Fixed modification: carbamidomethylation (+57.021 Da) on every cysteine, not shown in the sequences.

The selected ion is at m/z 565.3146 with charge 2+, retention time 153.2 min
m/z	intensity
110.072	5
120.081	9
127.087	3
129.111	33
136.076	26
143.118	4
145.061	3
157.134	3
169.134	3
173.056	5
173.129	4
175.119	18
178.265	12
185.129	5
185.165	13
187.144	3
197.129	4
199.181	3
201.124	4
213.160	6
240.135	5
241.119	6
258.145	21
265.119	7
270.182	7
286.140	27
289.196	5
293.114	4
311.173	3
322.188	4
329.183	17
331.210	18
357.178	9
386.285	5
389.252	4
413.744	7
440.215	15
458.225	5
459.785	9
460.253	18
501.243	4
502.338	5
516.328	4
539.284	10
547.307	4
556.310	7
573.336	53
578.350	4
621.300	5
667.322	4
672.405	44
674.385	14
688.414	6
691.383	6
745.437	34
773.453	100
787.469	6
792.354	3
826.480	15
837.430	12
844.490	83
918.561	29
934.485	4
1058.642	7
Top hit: N[+0.9840]GLATVLEGVR - 99%
Modifications: deamidation on N1
Molecular formula: C48H84N14O17
Theoretical neutral mass: 1128.6139 Da
Mass error: +0.7 ppm
Matched intensity: 62%
Backbone bonds with an ion: 8 of 10
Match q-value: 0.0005
From protein: Nodulation protein A (nodA, P24154)
Peak annotations: 773.453 -> y7+, 844.490 -> y8+, 573.336 -> y5+, 672.405 -> y6+, 286.140 -> b3+, 258.145 -> a3+, 175.119 -> y1+, 460.253 -> y4+, 331.210 -> y3+, 329.183 -> a4+, 440.215 -> b5-H2O+, 826.480 -> y8-H2O+, 185.165 -> internal VL-CO, 539.284 -> b6-H2O+, 357.178 -> b4+, 413.744 -> y8-H2O++, 556.310 -> precursor-H2O++, 213.160 -> internal VL, 173.056 -> b2+, 185.129 -> internal LA, 458.225 -> b5+, 201.124 -> internal TV, 173.129 -> internal TV-CO, 157.134 -> internal LA-CO, 145.061 -> a2+

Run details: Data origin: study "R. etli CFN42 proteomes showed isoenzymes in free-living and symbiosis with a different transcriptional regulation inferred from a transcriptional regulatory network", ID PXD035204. Sample species: Rhizobium etli CFN 42. Sample conditions: strain: CFN42; material: free-living cells; setting: free-living culture; time: 6 h growth; medium: minimal medium with ammonium chloride and succinate. Digested with trypsin. Measured on LTQ (HCD).